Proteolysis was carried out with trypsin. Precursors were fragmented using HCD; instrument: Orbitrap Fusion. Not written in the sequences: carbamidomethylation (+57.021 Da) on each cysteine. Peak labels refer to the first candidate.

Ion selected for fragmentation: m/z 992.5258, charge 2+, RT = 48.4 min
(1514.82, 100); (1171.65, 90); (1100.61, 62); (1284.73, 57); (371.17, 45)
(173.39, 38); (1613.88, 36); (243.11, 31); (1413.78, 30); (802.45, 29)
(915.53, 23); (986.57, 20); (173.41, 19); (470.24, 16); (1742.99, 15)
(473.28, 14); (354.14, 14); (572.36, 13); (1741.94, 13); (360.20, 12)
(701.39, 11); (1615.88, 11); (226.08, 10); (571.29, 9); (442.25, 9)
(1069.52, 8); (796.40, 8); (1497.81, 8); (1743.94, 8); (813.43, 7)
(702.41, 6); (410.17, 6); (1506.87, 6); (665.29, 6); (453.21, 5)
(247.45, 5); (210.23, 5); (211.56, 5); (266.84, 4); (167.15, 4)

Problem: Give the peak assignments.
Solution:
| m/z | ion |
|---|---|
| 360.20 | y3 |
| 473.28 | y4 |
| 572.36 | y5 |
| 701.39 | y6 |
| 802.45 | y7 |
| 915.53 | y8 |
| 986.57 | y9 |
| 1100.61 | y10 |
| 1171.65 | y11 |
| 1284.73 | y12 |
| 1413.78 | y13 |
| 1514.82 | y14 |
| 1613.88 | y15 |
| 1741.94 | y16 |
| 243.11 | b2 |
| 371.17 | b3 |
| 470.24 | b4 |
| 571.29 | b5 |
| 1069.52 | b10 |
| 1497.81 | y14-NH3 |
| 226.08 | b2-NH3 |
| 354.14 | b3-NH3 |
| 453.21 | b4-NH3 |
| 796.40 | b7-NH3 |
| 442.25 | a4 |

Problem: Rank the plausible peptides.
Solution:
1) NQQVTELANALTEVLNAR | almost certain, 99%

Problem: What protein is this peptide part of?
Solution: Uncharacterized protein (FEAC_02540, A0A0D8FYU5), residues 276 to 293.

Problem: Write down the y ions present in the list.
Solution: y3, y4, y5, y6, y7, y8, y9, y10, y11, y12, y13, y14, y15 and y16.

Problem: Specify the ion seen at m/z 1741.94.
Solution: m/z 1741.94 represents y16, namely the last 16 residues (QVTELANALTEVLNAR), charge 1+.

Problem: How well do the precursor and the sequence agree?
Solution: The m/z should be 992.5265 in theory, so the error is -0.7 ppm.